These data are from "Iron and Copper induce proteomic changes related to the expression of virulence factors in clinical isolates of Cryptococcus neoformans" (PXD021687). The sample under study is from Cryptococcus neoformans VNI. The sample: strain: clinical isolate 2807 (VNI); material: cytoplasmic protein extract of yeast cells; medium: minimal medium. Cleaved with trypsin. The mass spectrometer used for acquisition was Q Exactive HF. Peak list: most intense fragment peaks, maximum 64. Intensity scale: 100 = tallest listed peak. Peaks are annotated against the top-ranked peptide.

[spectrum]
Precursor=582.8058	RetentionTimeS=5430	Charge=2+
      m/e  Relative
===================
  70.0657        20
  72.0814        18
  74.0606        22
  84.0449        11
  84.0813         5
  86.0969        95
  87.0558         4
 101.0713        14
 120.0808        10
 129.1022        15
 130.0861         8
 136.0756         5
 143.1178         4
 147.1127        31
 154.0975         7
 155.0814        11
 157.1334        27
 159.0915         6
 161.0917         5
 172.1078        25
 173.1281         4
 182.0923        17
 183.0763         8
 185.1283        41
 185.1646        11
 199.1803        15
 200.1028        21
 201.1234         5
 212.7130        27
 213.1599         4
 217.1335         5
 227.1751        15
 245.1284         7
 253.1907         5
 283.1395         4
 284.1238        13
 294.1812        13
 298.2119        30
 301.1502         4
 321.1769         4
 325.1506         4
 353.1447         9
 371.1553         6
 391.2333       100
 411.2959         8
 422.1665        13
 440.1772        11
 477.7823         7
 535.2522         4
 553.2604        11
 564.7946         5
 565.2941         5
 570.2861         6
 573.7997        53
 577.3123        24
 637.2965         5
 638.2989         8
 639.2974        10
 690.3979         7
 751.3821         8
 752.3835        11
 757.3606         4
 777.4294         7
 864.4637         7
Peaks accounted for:
391.2333	y3
86.0969	immonium L/I
573.7997	p-H2O++
147.1127	y1
172.1078	a2
577.3123	y4
74.0606	immonium T
200.1028	b2
70.0657	immonium P
182.0923	b2-H2O
129.1022	y1-H2O
101.0713	a1
284.1238	b3-NH3
294.1812	y2
84.0449	immonium Q-NH3
120.0808	immonium F
183.0763	b2-NH3
130.0861	y1-NH3
777.4294	y6
690.3979	y5
864.4637	y7
245.1284	internal PF
371.1553	b4-NH3
570.2861	b6-H2O
159.0915	immonium W
201.1234	internal SL
217.1335	internal PF-CO
84.0813	immonium K-NH3
173.1281	internal SL-CO
283.1395	b3-H2O
301.1502	b3
Call: QATSSLWPFK (prob. 99%)
Modifications: none
Molecular formula: C55H81N13O15
Calculated monoisotopic mass: 1163.5975 Da
Explained intensity: 62%
Backbone bonds with an ion: 8 of 9
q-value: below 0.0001
Protein's organism: Cryptococcus neoformans
Observed mass: 1163.597 Da
Order not shown by the fragments: Q1-A2